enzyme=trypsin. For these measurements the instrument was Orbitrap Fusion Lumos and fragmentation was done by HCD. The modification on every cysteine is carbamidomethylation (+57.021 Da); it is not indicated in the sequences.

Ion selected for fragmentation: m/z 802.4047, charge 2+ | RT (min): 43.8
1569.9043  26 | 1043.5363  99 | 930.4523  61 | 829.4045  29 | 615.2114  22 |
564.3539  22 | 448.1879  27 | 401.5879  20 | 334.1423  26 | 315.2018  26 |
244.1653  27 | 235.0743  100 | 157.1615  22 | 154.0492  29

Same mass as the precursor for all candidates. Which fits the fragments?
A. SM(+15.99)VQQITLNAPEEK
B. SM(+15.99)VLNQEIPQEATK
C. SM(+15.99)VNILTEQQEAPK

SM(+15.99)VNILTEQQEAPK, listed as C.

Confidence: high
Annotation: 235.0743 b2, 244.1653 y2, 315.2018 y3, 334.1423 b3, 448.1879 b4, 829.4045 y7, 930.4523 y8, 1043.5363 y9